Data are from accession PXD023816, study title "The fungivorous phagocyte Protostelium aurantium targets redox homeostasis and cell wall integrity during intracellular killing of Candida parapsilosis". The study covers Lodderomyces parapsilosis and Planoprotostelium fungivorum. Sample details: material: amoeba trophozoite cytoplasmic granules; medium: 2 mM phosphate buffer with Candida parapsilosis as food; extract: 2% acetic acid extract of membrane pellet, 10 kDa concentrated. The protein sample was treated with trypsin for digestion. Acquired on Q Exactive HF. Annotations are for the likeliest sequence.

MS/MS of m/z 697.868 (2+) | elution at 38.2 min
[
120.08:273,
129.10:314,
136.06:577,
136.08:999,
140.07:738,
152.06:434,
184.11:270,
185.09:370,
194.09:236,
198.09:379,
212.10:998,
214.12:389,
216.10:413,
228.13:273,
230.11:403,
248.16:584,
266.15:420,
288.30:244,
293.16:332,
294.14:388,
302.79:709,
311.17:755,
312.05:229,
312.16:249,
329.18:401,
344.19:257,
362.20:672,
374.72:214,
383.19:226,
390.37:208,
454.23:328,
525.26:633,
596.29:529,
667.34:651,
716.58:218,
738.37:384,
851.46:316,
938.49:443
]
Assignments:
248.16 y2
362.20 y3
525.26 y4
667.34 y6
738.37 y7
851.46 y8
938.49 y9
230.11 b2
329.18 b3
129.10 y1-H2O
344.19 y3-H2O
212.10 b2-H2O
311.17 b3-H2O
312.16 b3-NH3
198.09 QS-H2O internal
214.12 AAA internal
216.10 QS internal
228.13 VQ internal
136.08 imm Y
Peptide: QTVQSLAAAYNTK (very strong, 99%)
PTMs: none
Molecular formula: C60H99N17O21
Calculated mass: 1393.7201 Da
Matched intensity: 58%
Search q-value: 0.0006
Protein's organism: Planoprotostelium fungivorum